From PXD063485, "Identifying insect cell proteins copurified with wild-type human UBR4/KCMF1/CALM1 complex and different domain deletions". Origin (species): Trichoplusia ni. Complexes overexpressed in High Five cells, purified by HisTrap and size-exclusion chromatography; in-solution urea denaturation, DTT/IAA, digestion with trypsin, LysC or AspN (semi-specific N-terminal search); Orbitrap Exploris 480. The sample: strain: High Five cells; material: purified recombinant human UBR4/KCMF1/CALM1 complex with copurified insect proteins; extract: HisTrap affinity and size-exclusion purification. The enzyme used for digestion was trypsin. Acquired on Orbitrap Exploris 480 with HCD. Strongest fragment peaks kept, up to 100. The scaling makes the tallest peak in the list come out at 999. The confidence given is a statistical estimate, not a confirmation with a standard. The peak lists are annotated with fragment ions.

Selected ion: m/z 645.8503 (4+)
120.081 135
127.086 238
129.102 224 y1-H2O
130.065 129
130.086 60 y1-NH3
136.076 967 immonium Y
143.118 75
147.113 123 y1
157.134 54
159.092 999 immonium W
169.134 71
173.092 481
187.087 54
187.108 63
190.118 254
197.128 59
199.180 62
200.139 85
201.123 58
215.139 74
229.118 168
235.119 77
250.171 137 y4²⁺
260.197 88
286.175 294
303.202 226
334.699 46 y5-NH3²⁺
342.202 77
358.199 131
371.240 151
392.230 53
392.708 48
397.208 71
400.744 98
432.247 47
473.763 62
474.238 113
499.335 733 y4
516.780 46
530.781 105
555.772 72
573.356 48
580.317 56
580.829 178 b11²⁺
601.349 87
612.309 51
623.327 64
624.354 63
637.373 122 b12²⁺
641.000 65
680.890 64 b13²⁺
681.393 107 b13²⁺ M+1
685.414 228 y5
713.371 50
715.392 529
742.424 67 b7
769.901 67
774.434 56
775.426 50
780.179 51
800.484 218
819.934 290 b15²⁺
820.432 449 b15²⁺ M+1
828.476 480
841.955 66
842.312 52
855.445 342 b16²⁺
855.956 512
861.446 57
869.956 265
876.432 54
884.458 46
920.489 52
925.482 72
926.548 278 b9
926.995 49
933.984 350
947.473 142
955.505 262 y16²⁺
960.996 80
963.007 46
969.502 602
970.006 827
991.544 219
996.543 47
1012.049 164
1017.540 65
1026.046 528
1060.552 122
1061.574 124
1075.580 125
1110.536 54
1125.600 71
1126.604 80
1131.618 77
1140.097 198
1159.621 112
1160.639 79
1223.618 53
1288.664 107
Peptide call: [Carbamidomethyl]-GSLRISALAPHLSYDAWWPVRK (30%)